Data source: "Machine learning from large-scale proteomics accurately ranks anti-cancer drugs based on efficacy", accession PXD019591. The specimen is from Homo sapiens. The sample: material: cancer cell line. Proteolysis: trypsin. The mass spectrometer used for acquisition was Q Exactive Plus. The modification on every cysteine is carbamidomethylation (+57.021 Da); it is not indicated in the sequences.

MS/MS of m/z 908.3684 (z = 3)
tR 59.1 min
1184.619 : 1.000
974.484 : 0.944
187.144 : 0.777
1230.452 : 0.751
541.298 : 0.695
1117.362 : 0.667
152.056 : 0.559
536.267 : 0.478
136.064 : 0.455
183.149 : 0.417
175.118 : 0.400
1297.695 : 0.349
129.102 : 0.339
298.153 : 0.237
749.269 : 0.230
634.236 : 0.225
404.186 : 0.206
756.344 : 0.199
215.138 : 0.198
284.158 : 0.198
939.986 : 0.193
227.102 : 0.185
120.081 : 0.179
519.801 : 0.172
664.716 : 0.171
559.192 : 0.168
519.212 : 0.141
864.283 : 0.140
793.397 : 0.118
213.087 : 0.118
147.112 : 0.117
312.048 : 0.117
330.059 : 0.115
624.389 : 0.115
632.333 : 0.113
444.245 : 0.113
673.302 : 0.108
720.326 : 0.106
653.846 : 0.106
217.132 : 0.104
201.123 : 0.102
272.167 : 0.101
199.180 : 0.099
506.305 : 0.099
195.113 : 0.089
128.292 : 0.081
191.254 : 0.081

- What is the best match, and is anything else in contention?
  1. KTSLSDLNDPIILS[Phospho]S[Phospho]DDDDDNDR: 99%

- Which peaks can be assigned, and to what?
  y1: 175.118
y3: 404.186
y4: 519.212
b10++: 536.267
b6: 632.333
y5: 634.236
y11-H3PO4++: 664.716
y6: 749.269
y7: 864.283
b9: 974.484
b11: 1184.619
b12: 1297.695